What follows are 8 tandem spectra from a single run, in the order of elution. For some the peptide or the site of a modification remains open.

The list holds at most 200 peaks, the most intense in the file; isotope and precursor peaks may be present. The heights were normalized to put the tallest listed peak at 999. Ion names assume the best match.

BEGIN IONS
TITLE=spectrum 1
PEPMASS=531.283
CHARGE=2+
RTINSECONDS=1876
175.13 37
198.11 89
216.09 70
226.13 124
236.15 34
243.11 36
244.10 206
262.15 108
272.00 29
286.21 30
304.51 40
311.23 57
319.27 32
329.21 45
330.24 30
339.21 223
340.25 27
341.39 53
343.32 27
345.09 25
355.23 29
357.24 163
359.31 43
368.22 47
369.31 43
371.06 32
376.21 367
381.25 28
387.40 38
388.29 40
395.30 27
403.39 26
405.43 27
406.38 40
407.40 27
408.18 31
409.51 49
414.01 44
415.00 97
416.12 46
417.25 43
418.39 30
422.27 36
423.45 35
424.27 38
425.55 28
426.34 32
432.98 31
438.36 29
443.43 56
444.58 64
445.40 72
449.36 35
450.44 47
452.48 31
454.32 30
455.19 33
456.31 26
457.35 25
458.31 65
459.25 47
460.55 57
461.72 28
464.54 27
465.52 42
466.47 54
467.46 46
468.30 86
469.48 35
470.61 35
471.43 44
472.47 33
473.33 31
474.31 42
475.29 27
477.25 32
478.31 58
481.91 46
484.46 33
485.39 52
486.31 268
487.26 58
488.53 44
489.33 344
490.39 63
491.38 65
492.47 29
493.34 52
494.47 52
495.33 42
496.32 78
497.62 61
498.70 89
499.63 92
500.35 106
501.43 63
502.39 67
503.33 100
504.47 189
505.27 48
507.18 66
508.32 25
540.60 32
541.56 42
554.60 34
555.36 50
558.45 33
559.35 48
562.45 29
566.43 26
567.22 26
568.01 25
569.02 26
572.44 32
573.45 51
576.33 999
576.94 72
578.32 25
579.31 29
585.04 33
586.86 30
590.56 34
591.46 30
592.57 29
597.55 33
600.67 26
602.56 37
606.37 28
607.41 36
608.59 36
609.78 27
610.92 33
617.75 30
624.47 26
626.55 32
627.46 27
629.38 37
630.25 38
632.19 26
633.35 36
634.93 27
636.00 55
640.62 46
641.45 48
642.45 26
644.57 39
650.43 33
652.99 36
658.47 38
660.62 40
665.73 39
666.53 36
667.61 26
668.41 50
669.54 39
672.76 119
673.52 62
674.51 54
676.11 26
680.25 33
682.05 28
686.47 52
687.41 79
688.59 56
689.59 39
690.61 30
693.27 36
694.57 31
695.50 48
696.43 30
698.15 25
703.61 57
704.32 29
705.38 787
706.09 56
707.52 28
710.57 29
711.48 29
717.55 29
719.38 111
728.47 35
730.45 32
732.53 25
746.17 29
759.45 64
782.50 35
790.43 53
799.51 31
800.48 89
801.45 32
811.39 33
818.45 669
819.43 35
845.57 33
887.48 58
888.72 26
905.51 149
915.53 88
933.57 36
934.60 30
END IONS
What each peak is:
m/z 175.13: y(1) +R
m/z 262.15: y(2) +S
m/z 376.21: y(3) +N
m/z 489.33: y(4) +I
m/z 576.33: y(5) +S
m/z 705.38: y(6) +E
m/z 818.45: y(7) +L
m/z 905.51: y(8) +S
m/z 244.10: b(2) +K[Formyl]S
m/z 357.24: b(3) +L
m/z 486.31: b(4) +E
m/z 800.48: b(7) +SIN
m/z 226.13: b(2)-18
m/z 339.21: b(3)-18
m/z 468.30: b(4)-18
m/z 469.48: b(4)-18 isotope
m/z 487.26: b(4) isotope
m/z 490.39: y(4) isotope
m/z 819.43: y(7) isotope
Peptide matches: {"K[Formyl]SLESINSR": "probable, 85%"}

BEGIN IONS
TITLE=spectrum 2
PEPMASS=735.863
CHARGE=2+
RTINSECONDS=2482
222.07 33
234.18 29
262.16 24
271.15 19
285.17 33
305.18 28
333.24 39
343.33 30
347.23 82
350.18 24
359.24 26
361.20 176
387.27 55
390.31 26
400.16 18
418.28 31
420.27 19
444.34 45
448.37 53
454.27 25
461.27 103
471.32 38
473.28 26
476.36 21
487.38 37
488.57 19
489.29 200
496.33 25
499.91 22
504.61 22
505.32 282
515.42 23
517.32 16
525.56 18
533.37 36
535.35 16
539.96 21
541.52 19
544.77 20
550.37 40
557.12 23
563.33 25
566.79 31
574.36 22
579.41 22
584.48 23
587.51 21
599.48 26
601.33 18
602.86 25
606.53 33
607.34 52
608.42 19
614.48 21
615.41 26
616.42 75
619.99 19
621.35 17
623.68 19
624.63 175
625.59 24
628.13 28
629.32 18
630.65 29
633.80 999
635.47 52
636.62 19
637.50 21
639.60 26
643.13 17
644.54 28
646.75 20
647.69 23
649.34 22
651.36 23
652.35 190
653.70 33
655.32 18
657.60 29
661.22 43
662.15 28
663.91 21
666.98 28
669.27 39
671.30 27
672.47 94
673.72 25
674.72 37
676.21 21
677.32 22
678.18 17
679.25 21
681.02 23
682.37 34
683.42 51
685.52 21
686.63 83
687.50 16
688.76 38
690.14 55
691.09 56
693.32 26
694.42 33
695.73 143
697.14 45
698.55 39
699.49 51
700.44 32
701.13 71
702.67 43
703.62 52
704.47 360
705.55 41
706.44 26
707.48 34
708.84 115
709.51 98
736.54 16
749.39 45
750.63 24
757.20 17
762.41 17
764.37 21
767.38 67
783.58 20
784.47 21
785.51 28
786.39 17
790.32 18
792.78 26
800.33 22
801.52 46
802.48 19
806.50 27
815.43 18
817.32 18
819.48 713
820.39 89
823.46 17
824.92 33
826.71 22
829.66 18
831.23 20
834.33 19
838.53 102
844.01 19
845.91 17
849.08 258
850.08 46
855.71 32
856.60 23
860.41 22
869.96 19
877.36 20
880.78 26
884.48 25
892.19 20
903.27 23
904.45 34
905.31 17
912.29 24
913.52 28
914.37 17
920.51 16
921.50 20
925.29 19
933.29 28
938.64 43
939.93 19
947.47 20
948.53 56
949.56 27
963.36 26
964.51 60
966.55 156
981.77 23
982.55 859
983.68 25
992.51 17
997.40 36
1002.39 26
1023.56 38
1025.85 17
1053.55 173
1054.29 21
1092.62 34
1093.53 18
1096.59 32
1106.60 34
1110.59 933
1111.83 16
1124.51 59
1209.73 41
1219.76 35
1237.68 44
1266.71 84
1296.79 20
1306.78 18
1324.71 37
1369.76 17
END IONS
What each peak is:
m/z 234.18: y(2) +SK
m/z 347.23: y(3) +L
m/z 448.37: y(4) +T
m/z 505.32: y(5) +G
m/z 704.47: y(7) +AQ
m/z 819.48: y(8) +D
m/z 982.55: y(9) +Y
m/z 1053.55: y(10) +A
m/z 1110.59: y(11) +G
m/z 1266.71: y(12) +K[Formyl]
m/z 633.80: y(12)^2+
m/z 361.20: b(3) +GFK[Formyl]
m/z 418.28: b(4) +G
m/z 489.29: b(5) +A
m/z 652.35: b(6) +Y
m/z 767.38: b(7) +D
m/z 838.53: b(8) +A
m/z 966.55: b(9) +Q
m/z 1023.56: b(10) +G
m/z 1124.51: b(11) +T
m/z 1237.68: b(12) +L
m/z 1324.71: b(13) +S
m/z 487.38: y(5)-18
m/z 615.41: y(6)-18
m/z 616.42: y(6)-17
m/z 964.51: y(9)-18
m/z 1092.62: y(11)-18
m/z 343.33: b(3)-18
m/z 471.32: b(5)-18
m/z 749.39: b(7)-18
m/z 948.53: b(9)-18
m/z 1106.60: b(11)-18
m/z 333.24: a(3)
m/z 390.31: a(4)
m/z 461.27: a(5)
m/z 705.55: y(7) isotope
m/z 949.56: b(9)-18 isotope
m/z 983.68: y(9) isotope
Peptide matches: {"GFK[Formyl]GAYDAQGTLSK": "favoured, 80%", "[Formyl]-GFKGAYDAQGTLSK": "outside chance, 10%"}

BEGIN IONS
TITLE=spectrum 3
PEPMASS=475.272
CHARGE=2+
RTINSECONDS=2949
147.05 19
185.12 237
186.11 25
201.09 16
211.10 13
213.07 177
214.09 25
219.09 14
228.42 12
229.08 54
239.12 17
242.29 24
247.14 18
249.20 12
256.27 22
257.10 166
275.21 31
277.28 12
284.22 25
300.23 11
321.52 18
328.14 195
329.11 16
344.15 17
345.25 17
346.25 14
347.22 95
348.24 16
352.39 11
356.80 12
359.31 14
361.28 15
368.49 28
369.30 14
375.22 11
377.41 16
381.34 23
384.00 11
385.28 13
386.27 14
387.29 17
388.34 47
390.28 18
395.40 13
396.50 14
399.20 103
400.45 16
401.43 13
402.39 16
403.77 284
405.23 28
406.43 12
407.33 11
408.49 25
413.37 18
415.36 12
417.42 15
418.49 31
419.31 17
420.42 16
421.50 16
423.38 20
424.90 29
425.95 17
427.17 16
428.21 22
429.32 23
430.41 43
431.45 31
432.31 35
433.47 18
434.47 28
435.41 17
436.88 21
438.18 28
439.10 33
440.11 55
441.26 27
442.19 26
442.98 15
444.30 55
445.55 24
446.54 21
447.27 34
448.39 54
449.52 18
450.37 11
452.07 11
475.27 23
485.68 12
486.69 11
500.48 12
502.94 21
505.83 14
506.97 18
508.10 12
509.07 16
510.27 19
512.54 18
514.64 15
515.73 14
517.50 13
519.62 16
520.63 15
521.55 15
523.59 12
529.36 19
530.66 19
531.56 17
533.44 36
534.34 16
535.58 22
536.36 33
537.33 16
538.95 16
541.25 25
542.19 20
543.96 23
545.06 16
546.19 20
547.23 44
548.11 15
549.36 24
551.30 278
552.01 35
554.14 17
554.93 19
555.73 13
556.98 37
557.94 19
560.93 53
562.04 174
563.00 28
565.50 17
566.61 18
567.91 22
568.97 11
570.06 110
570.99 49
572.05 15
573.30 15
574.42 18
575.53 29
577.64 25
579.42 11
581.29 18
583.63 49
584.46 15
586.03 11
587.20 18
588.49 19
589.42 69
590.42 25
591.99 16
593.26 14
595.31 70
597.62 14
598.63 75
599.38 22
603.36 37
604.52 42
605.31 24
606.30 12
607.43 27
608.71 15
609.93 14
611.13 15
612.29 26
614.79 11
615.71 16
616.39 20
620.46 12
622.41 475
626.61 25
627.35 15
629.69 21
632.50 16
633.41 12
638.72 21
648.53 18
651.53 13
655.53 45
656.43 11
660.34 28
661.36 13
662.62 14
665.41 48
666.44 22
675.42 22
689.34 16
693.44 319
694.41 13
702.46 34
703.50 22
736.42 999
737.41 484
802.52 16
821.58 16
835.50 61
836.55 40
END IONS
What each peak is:
m/z 275.21: y(2) +KK
m/z 388.34: y(3) +I
m/z 551.30: y(4) +Y
m/z 622.41: y(5) +A
m/z 693.44: y(6) +A
m/z 347.22: y(6)^2+
m/z 403.77: y(7)^2+ +I
m/z 257.10: b(2) +[Formyl]-DI
m/z 328.14: b(3) +A
m/z 399.20: b(4) +A
m/z 229.08: a(2)
m/z 694.41: y(6) isotope
Peptide matches: {"[Formyl]-DIAAYIKK": "probable, 90%"}

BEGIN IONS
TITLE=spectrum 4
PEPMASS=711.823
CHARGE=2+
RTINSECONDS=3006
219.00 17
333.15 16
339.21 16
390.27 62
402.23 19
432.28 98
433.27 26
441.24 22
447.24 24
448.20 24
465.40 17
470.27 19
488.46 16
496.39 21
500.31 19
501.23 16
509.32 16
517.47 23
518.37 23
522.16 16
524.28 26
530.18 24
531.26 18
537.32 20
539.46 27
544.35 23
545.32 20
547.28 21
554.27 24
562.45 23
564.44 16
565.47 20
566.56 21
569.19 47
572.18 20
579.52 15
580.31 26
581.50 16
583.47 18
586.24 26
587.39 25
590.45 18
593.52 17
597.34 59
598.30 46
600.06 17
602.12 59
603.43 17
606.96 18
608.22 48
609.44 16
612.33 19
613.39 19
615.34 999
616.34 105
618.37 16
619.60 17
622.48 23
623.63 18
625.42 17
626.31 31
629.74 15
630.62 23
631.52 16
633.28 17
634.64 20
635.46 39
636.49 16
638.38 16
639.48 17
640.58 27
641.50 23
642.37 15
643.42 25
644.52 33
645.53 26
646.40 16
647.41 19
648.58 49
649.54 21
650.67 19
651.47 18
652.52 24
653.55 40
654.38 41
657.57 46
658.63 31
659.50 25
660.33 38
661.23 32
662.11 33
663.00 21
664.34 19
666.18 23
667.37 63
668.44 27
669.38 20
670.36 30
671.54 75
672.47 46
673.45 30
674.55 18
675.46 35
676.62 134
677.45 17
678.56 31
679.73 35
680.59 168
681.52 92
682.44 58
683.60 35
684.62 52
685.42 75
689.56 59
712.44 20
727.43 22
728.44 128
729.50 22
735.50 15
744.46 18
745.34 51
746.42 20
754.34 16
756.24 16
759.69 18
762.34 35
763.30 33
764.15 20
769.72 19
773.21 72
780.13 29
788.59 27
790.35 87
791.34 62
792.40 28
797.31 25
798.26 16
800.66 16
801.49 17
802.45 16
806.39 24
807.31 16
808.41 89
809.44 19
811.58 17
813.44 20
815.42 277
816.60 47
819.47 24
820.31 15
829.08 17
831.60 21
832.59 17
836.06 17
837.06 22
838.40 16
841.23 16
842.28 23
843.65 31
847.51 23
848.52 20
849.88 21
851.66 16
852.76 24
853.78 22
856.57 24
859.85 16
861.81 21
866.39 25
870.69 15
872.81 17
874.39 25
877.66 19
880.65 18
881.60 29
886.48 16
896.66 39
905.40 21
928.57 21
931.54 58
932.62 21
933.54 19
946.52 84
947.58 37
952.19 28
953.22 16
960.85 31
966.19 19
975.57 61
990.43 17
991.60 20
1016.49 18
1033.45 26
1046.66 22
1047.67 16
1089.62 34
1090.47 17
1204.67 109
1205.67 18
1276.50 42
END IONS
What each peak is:
m/z 390.27: y(3) +GWK
m/z 518.37: y(4) +Q
m/z 615.34: y(5) +P
m/z 728.44: y(6) +L
m/z 815.42: y(7) +S
m/z 975.57: y(8) +C[Carbamidomethyl]
m/z 1089.62: y(9) +N
m/z 1204.67: y(10) +S[Formyl]
m/z 676.62: y(11)^2+ +F
m/z 448.20: b(4)
m/z 608.22: b(5) +C[Carbamidomethyl]
m/z 808.41: b(7) +SL
m/z 905.40: b(8) +P
m/z 1033.45: b(9) +Q
m/z 1276.50: b(11) +GW
m/z 597.34: y(5)-18
m/z 790.35: b(7)-18
m/z 580.31: a(5)
m/z 616.34: y(5) isotope
m/z 729.50: y(6) isotope
m/z 809.44: b(7) isotope
m/z 816.60: y(7) isotope
m/z 1205.67: y(10) isotope
Peptide matches: {"AFS[Formyl]NC[Carbamidomethyl]SLPQGWK": "uncertain, 55%", "[Formyl]-AFSNC[Carbamidomethyl]SLPQGWK": "outside chance, 30%"}

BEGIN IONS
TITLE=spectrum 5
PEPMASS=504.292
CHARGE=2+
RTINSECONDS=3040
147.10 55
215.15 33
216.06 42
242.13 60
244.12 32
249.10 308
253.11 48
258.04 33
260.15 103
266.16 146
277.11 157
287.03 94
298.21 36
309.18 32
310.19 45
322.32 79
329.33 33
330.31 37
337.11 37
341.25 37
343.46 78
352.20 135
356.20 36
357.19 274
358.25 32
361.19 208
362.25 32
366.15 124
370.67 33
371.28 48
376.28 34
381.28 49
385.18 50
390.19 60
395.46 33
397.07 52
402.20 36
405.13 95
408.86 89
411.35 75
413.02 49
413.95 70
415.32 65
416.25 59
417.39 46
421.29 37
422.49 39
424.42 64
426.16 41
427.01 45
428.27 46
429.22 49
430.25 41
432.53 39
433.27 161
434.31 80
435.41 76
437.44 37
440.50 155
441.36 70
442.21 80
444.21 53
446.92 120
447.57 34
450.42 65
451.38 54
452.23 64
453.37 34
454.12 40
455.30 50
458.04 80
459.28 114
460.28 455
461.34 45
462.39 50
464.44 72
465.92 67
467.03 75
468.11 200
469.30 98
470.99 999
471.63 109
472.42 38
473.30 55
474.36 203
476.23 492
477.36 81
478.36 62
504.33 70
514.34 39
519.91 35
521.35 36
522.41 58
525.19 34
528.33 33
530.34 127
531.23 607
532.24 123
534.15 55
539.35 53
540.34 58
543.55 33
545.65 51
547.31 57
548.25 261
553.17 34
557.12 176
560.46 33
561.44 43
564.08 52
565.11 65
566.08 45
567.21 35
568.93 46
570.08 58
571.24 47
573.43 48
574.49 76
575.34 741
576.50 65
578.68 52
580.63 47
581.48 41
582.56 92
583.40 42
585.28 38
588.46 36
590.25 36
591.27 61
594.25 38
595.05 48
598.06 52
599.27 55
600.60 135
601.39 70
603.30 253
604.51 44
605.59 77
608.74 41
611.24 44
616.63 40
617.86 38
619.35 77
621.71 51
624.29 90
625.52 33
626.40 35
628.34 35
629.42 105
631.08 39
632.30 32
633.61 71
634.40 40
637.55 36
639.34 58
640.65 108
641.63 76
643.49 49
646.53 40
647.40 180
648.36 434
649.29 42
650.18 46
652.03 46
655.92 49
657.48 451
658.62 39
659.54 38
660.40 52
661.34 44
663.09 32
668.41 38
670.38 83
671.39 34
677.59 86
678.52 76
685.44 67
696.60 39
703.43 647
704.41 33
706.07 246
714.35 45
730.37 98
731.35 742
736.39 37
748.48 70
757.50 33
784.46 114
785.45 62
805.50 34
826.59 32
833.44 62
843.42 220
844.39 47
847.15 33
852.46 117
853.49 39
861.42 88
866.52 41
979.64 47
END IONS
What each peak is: none
Peptide matches: none found

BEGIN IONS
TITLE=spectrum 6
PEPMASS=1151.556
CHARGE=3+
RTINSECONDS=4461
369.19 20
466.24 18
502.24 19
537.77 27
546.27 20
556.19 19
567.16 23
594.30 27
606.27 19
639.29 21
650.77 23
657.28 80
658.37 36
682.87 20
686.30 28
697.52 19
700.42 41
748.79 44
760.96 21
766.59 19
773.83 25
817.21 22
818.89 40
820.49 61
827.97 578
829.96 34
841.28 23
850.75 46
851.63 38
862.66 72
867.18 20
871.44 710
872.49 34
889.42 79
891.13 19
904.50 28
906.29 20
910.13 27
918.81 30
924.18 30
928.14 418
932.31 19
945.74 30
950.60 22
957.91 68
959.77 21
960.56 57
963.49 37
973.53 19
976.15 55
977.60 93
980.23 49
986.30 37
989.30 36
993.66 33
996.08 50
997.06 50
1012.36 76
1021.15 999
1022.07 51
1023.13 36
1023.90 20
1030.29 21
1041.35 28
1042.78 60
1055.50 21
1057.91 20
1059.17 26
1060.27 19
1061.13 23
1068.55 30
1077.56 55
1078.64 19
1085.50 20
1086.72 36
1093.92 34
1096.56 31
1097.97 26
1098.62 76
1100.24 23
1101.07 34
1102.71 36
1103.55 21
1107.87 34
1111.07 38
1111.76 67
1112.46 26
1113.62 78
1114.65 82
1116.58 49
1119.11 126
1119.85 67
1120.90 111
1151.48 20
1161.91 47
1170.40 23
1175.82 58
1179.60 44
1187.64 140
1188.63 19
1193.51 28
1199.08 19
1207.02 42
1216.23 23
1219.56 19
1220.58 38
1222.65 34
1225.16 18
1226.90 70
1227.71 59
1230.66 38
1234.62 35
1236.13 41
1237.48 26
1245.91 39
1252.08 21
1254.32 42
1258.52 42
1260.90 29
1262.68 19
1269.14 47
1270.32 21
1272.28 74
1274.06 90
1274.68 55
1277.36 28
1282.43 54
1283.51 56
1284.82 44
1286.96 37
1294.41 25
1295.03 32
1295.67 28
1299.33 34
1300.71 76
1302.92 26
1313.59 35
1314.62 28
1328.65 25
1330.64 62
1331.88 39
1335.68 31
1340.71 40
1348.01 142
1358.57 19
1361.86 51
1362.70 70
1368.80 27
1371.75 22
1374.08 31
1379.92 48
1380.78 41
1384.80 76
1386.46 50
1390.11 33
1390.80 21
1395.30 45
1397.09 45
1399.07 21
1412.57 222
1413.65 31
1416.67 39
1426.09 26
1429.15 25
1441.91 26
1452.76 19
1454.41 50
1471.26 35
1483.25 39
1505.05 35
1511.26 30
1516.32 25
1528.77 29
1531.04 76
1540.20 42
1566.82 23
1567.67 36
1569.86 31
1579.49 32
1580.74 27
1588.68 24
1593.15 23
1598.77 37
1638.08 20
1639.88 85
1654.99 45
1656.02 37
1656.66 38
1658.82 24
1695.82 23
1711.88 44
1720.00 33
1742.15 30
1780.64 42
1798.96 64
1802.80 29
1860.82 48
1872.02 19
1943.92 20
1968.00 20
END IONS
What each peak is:
m/z 657.28: y(6)
m/z 820.49: y(7) +Y
m/z 1187.64: y(10) +TEH
m/z 1300.71: y(11) +I
m/z 1654.99: y(15)
m/z 827.97: y(15)^2+
m/z 871.44: y(16)^2+ +S
m/z 928.14: y(17)^2+ +L
m/z 977.60: y(18)^2+ +V
m/z 1021.15: y(19)^2+ +S
m/z 1274.06: y(24)^2+
m/z 1348.01: y(25)^2+ +F
m/z 546.27: b(5)
m/z 963.49: b(9)
m/z 1412.57: b(13)
m/z 1598.77: b(15) +SV
m/z 1711.88: b(16) +L
m/z 1798.96: b(17) +S
m/z 1639.88: b(31)^2+
m/z 658.37: y(6) isotope
m/z 1188.63: y(10) isotope
m/z 1413.65: b(13) isotope
m/z 1656.02: y(15) isotope
Peptide matches: {"TC[Carbamidomethyl]IGNNVFGNAC[Trioxidation]ISVLSPGTVITEHYGPTNIR": "favoured, 75%"}

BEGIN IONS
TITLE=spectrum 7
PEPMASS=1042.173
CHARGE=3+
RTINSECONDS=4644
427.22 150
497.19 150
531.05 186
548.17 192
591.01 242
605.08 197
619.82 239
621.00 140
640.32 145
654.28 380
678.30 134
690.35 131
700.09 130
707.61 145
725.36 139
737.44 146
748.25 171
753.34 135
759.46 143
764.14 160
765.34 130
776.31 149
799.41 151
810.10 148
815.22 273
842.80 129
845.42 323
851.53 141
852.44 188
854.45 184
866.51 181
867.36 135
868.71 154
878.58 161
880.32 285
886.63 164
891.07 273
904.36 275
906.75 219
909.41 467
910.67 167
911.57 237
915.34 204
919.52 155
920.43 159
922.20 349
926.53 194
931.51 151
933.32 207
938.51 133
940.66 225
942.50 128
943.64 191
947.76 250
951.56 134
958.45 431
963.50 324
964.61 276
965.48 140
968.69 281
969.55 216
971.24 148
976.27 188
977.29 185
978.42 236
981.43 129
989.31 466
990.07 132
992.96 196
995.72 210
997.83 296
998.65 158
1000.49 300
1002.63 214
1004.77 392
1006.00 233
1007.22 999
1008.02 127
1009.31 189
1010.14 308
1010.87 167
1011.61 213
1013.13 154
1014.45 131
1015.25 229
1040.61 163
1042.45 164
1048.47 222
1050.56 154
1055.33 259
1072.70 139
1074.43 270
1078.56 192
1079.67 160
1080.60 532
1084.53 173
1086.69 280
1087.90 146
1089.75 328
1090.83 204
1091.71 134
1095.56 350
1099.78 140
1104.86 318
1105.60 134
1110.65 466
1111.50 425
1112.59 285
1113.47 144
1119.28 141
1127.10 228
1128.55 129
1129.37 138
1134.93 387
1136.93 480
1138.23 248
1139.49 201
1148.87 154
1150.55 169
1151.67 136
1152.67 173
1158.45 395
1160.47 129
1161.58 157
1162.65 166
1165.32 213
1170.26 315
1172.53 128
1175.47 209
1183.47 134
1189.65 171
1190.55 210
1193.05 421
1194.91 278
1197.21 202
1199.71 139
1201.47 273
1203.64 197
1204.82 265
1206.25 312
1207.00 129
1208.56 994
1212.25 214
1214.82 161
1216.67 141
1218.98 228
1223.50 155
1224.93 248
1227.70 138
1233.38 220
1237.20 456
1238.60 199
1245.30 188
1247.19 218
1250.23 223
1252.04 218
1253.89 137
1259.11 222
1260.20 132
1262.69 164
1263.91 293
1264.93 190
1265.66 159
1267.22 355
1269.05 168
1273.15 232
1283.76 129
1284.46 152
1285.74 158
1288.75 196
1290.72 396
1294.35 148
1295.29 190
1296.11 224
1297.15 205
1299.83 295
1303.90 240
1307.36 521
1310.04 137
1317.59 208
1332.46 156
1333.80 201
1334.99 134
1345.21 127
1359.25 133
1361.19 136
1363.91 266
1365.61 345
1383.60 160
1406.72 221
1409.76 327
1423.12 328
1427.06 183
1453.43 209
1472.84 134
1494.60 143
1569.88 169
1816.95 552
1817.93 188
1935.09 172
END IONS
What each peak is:
m/z 678.30: y(7)
m/z 1007.22: y(10) +QNS
m/z 1816.95: y(17)
m/z 1250.23: y(23)^2+
m/z 753.34: b(6)
m/z 1095.56: b(9) +DNL
m/z 1208.56: b(10) +I
m/z 654.28: b(11)^2+ +V
m/z 1273.15: b(22)^2+
m/z 1345.21: b(24)^2+ +SG
m/z 1409.76: b(25)^2+ +E
m/z 1453.43: b(26)^2+ +S
m/z 1817.93: y(17) isotope
Peptide matches: {"YNLM[Oxidation]SKDNLIVPILEEEVQNSVSGESEA with an M+1 precursor": "probable, 90%"}

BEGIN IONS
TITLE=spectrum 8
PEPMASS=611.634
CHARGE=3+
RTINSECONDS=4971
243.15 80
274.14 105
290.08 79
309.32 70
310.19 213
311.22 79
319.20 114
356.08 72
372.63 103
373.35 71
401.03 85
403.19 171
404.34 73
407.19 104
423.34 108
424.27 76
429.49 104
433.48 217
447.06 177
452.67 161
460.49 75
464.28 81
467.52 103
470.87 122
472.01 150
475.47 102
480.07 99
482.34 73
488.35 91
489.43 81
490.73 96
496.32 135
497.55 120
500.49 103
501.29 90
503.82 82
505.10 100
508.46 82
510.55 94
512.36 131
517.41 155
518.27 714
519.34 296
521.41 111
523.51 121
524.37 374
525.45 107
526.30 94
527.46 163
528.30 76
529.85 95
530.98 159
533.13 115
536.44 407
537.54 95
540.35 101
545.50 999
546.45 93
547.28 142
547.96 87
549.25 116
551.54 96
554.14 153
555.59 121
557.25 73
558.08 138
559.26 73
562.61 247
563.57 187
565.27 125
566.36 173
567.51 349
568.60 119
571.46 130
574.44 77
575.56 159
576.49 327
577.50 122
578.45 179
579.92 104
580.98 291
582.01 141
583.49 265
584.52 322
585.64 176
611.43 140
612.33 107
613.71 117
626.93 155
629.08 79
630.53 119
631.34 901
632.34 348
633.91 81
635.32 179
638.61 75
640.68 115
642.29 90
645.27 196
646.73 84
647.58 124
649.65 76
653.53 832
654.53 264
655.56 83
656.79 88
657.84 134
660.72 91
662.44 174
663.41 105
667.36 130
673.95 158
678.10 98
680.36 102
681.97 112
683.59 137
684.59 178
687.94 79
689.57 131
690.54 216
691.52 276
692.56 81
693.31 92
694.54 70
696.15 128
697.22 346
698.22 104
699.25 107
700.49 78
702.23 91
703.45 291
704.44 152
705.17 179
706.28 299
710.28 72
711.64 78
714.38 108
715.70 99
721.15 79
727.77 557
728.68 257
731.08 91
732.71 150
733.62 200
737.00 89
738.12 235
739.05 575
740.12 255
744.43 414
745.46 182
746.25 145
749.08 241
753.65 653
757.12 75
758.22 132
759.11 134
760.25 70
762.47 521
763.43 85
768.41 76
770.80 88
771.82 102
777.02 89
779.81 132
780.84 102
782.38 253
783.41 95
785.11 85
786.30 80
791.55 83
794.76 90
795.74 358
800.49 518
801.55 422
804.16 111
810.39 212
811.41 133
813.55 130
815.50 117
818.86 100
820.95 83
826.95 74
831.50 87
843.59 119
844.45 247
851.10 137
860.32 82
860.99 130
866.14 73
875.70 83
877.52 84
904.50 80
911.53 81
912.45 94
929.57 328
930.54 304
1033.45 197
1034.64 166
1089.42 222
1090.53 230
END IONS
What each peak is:
m/z 310.19: y(2) +YK
m/z 423.34: y(3) +L
m/z 524.37: y(4) +T
m/z 653.53: y(5) +E
m/z 800.49: y(6) +F
m/z 929.57: y(7) +E
m/z 545.50: y(8)^2+ +C[Carbamidomethyl]
m/z 831.50: y(13)^2+
m/z 319.20: b(2) +[Carbamidomethyl]-NF
m/z 518.27: b(4) +QA
m/z 631.34: b(5) +I
m/z 744.43: b(6) +L
m/z 904.50: b(7) +C[Carbamidomethyl]
m/z 1033.45: b(8) +E
m/z 517.41: b(8)^2+
m/z 762.47: b(12)^2+
m/z 753.65: b(12)-18^2+
m/z 519.34: b(4) isotope
m/z 525.45: y(4) isotope
m/z 632.34: b(5) isotope
m/z 654.53: y(5) isotope
m/z 745.46: b(6) isotope
Peptide matches: {"[Carbamidomethyl]-NFQAILC[Carbamidomethyl]EFETLYK": "favoured, 75%"}

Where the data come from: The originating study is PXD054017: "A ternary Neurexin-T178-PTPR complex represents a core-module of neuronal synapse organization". Species in the dataset: Mus musculus and Rattus norvegicus. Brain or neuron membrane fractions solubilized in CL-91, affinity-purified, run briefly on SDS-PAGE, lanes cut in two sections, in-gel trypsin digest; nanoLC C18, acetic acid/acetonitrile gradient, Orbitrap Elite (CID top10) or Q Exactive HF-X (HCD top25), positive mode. Cleaved with trypsin. Spectra were acquired by CID fragmentation. Expect fragment mass errors of up to 0.5 m/z.